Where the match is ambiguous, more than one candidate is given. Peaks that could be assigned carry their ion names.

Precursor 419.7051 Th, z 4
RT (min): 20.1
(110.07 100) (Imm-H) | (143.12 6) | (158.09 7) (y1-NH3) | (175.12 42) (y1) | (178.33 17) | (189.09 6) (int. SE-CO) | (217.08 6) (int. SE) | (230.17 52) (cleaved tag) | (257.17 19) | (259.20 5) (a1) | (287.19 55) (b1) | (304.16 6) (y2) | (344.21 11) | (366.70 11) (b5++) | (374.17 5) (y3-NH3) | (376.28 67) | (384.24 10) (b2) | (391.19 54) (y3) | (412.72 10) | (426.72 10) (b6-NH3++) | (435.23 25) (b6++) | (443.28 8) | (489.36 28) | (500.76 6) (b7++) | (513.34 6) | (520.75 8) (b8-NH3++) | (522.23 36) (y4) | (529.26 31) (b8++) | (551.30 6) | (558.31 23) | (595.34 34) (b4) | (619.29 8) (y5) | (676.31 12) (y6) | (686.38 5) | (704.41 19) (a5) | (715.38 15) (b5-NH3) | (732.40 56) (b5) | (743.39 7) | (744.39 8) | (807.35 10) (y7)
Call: (tmt)-GPPNHHMGPMSER
Probability: 99%
Alternatives: -
Modified residues: a TMT 6/10/11-plex tag on the N-terminus
Molecular formula: C67[13C]4H111N22[15N]O20S2
Calculated monoisotopic mass: 1674.7922 Da
Intensity explained: 74%
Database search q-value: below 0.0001
Protein: pre-mRNA 3' end processing protein WDR33 (WDR33, Q9C0J8)
Protein's organism: Homo sapiens
Neutral mass: 1674.791 Da
Order taken from the database: P3-N4

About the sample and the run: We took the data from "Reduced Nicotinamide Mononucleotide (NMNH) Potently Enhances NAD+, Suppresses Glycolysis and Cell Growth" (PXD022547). Origin (species): Homo sapiens. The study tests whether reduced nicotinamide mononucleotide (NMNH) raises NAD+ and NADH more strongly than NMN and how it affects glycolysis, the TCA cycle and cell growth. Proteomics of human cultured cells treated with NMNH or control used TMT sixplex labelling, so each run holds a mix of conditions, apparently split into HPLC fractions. Conditions of this sample: material: cultured cells. The sample was digested using trypsin. Instrument and fragmentation method: Orbitrap Fusion Lumos, HCD.